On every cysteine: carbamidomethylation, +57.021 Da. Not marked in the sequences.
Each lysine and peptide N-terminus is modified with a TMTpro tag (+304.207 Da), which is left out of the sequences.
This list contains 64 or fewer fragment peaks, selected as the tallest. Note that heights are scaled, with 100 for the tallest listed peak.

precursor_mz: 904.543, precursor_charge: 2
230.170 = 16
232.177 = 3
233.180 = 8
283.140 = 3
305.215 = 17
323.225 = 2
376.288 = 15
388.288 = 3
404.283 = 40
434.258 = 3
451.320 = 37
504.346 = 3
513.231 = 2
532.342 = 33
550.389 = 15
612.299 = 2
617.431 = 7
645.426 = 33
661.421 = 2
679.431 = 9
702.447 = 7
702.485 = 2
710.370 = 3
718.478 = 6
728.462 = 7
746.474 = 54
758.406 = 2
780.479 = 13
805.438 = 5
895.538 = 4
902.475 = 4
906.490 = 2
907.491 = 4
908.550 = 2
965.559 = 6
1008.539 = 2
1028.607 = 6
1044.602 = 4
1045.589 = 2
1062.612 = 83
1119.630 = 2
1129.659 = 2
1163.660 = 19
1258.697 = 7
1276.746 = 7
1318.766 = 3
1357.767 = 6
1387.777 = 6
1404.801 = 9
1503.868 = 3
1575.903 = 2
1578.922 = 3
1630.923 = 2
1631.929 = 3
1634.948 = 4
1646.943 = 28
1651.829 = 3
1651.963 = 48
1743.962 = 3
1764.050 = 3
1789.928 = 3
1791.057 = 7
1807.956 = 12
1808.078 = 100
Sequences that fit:
#1 VQLTPGQTEVK (confidence 99%)
Mods: only the fixed ones; Monoisotopic mass: 1807.0700 Da; Share of listed intensity explained: 74%; From protein: E3 ubiquitin-protein ligase UBR4 (UBR4, A0A9F5IM08); Organism: Python bivittatus; Residues whose order the peaks leave open: G6-Q7
Explained peaks: int PGQ at 283.140, whole tag at 305.215, a1+ at 376.288, b1+ at 404.283, y1+ at 451.320, a2+ at 504.346, int PGQTE at 513.231, b2+ at 532.342, y2+ at 550.389, int PGQTEV at 612.299, a3+ at 617.431, b3+ at 645.426, y3-H2O+ at 661.421, y3+ at 679.431, a4+ at 718.478, b4-H2O+ at 728.462, b4+ at 746.474, y4+ at 780.479, precursor-H2O++ at 895.538, y6+ at 965.559, b7+ at 1028.607, y7-H2O+ at 1044.602, y7-NH3+ at 1045.589, y7+ at 1062.612, b8+ at 1129.659, y8+ at 1163.660, b9+ at 1258.697, y9+ at 1276.746, b10+ at 1357.767, y10-NH3+ at 1387.777, y10+ at 1404.801, precursor+ at 1808.078

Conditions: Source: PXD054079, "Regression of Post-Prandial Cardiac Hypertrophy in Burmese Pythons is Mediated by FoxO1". Species sampled: Python bivittatus. Sample details: material: heart ventricle tissue; mixed: pooled feeding timepoints (TMT multiplex). The digestion used trypsin. MS instrument: Q Exactive HF-X. Where isotope peaks gave a fragment's charge, it was converted to its singly charged m/z.